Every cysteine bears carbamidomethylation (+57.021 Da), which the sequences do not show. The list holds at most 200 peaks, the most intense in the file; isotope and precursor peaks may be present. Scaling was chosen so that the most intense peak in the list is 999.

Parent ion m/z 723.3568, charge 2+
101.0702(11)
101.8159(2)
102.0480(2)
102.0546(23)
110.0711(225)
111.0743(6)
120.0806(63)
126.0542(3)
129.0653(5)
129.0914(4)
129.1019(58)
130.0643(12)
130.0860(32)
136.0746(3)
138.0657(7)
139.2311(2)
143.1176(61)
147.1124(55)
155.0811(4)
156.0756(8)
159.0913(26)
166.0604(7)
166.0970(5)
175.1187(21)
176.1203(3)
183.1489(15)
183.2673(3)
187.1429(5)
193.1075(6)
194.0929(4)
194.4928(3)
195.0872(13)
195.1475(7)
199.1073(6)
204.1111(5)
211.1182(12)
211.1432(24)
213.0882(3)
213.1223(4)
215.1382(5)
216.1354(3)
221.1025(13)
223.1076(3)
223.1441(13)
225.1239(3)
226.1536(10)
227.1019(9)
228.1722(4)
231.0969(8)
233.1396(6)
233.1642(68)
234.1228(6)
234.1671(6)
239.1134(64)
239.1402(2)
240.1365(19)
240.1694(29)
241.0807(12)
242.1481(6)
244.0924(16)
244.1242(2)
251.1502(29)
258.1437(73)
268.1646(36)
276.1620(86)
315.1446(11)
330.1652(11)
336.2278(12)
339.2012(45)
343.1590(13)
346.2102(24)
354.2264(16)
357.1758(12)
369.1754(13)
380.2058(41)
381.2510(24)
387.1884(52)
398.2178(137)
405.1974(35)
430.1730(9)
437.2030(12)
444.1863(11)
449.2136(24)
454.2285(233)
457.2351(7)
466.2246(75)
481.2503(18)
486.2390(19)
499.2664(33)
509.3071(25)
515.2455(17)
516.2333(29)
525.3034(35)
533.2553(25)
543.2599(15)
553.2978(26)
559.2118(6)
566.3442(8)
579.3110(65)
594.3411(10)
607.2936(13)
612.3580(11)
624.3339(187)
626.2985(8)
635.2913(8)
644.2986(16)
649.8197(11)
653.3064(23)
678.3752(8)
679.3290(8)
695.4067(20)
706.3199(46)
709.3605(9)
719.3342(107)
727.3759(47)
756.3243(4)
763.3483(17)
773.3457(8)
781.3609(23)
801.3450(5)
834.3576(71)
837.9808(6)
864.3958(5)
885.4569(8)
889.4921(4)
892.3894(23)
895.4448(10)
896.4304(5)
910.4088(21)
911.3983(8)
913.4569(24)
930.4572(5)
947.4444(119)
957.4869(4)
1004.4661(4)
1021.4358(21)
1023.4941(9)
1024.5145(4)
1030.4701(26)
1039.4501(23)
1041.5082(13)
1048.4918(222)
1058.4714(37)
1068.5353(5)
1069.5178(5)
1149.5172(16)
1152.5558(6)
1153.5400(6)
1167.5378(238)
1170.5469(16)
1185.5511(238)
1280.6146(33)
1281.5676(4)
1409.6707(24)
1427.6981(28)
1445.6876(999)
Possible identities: {"FLHTLDWQEEK": "99%"}
Theoretical neutral mass: 1444.6987 Da | Intensity explained: 45% | Bonds covered: 10 of 10 | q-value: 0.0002
Peak identities: 147.1124 = y1, 405.1974 = y3, 533.2553 = y4, 719.3342 = y5, 834.3576 = y6, 947.4444 = y7, 1048.4918 = y8, 1185.5511 = y9, 649.8197 = y10^2, 398.2178 = b3, 499.2664 = b4, 727.3759 = b6, 913.4569 = b7, 457.2351 = b7^2, 1041.5082 = b8, 1170.5469 = b9, 129.1019 = y1-H2O, 130.0860 = y1-NH3, 258.1437 = y2-H2O, 387.1884 = y3-H2O, 515.2455 = y4-H2O, 516.2333 = y4-NH3, 1167.5378 = y9-H2O, 1280.6146 = y10-H2O, 380.2058 = b3-H2O, 481.2503 = b4-H2O, 594.3411 = b5-H2O, 709.3605 = b6-H2O, 895.4448 = b7-H2O, 1023.4941 = b8-H2O, 233.1642 = a2, 885.4569 = a7, 187.1429 = int(TL-CO), 211.1182 = int(HT-CO), 215.1382 = int(TL), 221.1025 = int(HT-H2O), 239.1134 = int(HT), 251.1502 = int(LH), 315.1446 = int(WQ), 330.1652 = int(TLD), 430.1730 = int(DWQ), 444.1863 = int(WQE), 559.2118 = int(DWQE), 101.0702 = imm. Q, 102.0546 = imm. E, 110.0711 = imm. H, 120.0806 = imm. F, 159.0913 = imm. W, 111.0743 = imm. H iso1, 234.1671 = a2 iso1

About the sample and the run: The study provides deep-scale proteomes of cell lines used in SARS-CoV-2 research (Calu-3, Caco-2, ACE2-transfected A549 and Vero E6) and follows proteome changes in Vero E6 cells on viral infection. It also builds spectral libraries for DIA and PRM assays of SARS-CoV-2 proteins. Proteins were cut into peptides with trypsin. Measured on Orbitrap Fusion Lumos.